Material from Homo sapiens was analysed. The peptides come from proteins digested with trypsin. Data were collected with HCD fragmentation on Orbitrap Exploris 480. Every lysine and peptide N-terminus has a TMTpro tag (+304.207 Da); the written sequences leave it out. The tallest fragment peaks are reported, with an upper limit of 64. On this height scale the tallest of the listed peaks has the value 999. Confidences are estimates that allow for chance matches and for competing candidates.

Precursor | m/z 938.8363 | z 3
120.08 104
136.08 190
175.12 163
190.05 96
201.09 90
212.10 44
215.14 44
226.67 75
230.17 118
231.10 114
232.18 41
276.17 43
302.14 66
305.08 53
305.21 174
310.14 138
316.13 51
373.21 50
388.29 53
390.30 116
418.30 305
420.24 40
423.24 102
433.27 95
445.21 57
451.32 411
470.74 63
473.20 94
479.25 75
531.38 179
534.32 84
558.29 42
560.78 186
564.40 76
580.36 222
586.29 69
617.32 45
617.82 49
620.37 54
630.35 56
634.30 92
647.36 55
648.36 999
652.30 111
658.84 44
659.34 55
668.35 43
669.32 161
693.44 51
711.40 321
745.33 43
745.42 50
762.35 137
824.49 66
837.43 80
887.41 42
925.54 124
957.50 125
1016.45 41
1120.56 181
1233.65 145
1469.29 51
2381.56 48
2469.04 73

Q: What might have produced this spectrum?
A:
* QTNPPDYLTEAELITLMEK (prob. 99%)

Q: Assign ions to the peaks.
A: {"immonium Y": 136.08, "int. EA": 201.09, "int. NP": 212.10, "int. LT": 215.14, "int. TE": 231.10, "int. TEA": 302.14, "whole tag": 305.21, "int. PPD": 310.14, "b1": 433.27, "y1": 451.32, "int. PPDY": 473.20, "b2": 534.32, "y2": 580.36, "int. PPDYL": 586.29, "a3": 620.37, "b3-H2O": 630.35, "b3": 648.36, "y3": 711.40, "b4": 745.42, "y4": 824.49, "y5": 925.54, "b6": 957.50, "b7": 1120.56, "b8": 1233.65}

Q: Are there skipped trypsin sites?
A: No missed cleavages.

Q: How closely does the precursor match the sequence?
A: Error -5.2 ppm vs. calculated m/z 938.8412.

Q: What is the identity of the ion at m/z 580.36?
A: The peak at m/z 580.36 is y2: the last 2 residues (EK), charge 1+.